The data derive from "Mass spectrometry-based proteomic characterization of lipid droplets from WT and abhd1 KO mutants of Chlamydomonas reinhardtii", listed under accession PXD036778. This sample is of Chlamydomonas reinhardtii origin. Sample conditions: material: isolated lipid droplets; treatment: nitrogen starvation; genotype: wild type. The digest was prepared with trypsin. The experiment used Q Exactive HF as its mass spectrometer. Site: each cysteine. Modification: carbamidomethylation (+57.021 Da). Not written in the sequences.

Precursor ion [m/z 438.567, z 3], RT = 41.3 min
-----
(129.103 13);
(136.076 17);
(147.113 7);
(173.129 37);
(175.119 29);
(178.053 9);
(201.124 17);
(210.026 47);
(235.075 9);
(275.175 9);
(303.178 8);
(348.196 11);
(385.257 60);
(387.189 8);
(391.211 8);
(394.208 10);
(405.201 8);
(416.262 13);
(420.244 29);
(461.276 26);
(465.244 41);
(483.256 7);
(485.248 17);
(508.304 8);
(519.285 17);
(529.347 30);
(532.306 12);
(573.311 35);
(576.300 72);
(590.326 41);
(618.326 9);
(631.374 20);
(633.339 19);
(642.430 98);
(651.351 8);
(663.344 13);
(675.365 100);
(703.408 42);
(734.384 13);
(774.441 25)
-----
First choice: EGKPAPAYDPLR
Probability correct: 0.90
Modified residues: none
Monoisotopic mass: 1312.6776 Da
Explained intensity: 22%
Bonds covered: 5 of 11
Source protein: Uncharacterized protein (CHLRE_16g683750v5, A8IS66)
Species: Chlamydomonas reinhardtii
Precursor neutral mass: 1312.679 Da
Stretches of unproven order: E1-A5, Y8-D9, P10-L11
Matched peaks:
-----
(129.103 13) ?;
(136.076 17) imm(Y);
(147.113 7) ?;
(173.129 37) ?;
(175.119 29) y(1);
(178.053 9) ?;
(201.124 17) ?;
(210.026 47) ?;
(235.075 9) ?;
(275.175 9) ?;
(303.178 8) ?;
(348.196 11) ?;
(385.257 60) y(3);
(387.189 8) ?;
(391.211 8) ?;
(394.208 10) b(4)-18;
(405.201 8) ?;
(416.262 13) ?;
(420.244 29) ?;
(461.276 26) ?;
(465.244 41) b(5)-18;
(483.256 7) b(5);
(485.248 17) ?;
(508.304 8) ?;
(519.285 17) ?;
(529.347 30) ?;
(532.306 12) ?;
(573.311 35) ?;
(576.300 72) ?;
(590.326 41) ?;
(618.326 9) ?;
(631.374 20) ?;
(633.339 19) b(7)-18;
(642.430 98) ?;
(651.351 8) b(7);
(663.344 13) y(5);
(675.365 100) ?;
(703.408 42) ?;
(734.384 13) y(6);
(774.441 25) ?
-----